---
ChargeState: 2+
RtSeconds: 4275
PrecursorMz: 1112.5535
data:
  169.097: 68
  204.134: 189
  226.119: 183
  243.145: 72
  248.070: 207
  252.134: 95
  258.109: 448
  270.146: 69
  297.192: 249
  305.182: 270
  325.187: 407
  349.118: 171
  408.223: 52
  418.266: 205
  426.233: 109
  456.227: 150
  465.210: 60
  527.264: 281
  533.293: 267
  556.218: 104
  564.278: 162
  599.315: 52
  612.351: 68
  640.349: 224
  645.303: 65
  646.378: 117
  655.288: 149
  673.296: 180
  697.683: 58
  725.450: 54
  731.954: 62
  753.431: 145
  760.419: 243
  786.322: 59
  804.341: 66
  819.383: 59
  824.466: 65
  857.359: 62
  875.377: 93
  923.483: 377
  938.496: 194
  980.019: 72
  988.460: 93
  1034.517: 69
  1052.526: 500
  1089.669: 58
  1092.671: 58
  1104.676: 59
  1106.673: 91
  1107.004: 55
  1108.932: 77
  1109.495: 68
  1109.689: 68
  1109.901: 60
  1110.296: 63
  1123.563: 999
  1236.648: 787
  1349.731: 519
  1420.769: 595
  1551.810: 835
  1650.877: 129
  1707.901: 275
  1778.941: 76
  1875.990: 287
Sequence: SC(+57.02)TPAGVMALLAEYNLDLTGK
Match confidence: confident, 99%
Also possible: none close
Formula: C96H158N24O32S2
Source protein: Bifunctional protein FolD (folD, Q55626)
Protein positions: 145-165
Taxon: Synechocystis sp.
Observed mass: 2223.092 Da
Stretches of unproven order: S1-C2, G20-K21
Fragment assignments: PA internal = 169.10, y2 = 204.13, PAG internal = 226.12, b2 = 248.07, TPA-H2O internal = 252.13, TPA internal = 270.15, y3 = 305.18, PAGV internal = 325.19, b3 = 349.12, y4 = 418.27, PAGVM internal = 456.23, PAGVMA internal = 527.26, y5 = 533.29, b6-H2O = 556.22, a7 = 645.30, y6 = 646.38, b7-H2O = 655.29, b7 = 673.30, y7 = 760.42, b8-H2O = 786.32, b8 = 804.34, b9-H2O = 857.36, b9 = 875.38, y8 = 923.48, y18++ = 938.50, y19-H2O++ = 980.02, b10 = 988.46, y9-H2O = 1034.52, y9 = 1052.53, y10 = 1123.56, y11 = 1236.65, y12 = 1349.73, y13 = 1420.77, y14 = 1551.81, y15 = 1650.88, y16 = 1707.90, y17 = 1778.94, y18 = 1875.99

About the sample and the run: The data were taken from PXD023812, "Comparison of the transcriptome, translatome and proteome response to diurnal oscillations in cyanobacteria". Taxon: Synechocystis sp. PCC 6803 substr. GT-I. Experimental condition: strain: PCC 6803 substrain GT-I; material: cells; medium: BG-11; setting: turbidostat photobioreactor, artificial day-night light regime, 7% CO2. The sample was digested using trypsin. Which instrument and fragmentation? Q Exactive HF and HCD.